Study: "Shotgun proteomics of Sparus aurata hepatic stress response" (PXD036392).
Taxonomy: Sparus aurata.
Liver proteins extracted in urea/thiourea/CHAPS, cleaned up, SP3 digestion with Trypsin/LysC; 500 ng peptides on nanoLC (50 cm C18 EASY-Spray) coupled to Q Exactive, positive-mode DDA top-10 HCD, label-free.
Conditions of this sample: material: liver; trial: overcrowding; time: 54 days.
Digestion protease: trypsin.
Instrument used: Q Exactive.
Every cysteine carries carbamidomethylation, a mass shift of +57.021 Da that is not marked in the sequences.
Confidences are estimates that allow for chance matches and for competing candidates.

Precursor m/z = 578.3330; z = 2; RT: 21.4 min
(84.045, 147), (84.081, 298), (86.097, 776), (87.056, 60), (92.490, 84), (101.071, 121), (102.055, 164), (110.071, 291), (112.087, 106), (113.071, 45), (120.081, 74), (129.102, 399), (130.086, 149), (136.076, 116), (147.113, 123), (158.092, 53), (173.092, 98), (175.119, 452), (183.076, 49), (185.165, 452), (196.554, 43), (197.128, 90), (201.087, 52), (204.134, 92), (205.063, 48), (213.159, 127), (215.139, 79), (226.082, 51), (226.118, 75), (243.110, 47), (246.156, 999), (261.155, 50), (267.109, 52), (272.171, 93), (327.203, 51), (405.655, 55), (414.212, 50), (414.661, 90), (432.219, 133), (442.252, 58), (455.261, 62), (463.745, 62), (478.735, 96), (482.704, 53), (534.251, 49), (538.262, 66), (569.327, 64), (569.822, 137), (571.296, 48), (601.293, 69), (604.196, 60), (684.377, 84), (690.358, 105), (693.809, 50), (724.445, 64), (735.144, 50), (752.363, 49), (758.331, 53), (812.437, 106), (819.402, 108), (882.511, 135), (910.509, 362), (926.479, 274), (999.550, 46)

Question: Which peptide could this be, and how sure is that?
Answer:
#1 LVNQLRGEAR - 0.99

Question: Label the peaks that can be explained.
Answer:
mz,ion
175.119,y1
246.156,y2
432.219,y4
213.159,b2
327.203,b3
455.261,b4
724.445,b6
910.509,b8
158.092,y1-17
414.212,y4-18
571.296,y5-17
684.377,y6-17
812.437,y7-17
926.479,y8-17
463.745,y8-17^2+
185.165,a2
882.511,a8
569.327,prec-18^2+
569.822,prec-17^2+
173.092,internal-EA-28
183.076,internal-EA-18
201.087,internal-EA
243.110,internal-NQ
84.045,imm. E-18
86.097,imm. L/I
87.056,imm. N
101.071,imm. Q
102.055,imm. E
112.087,imm. R-17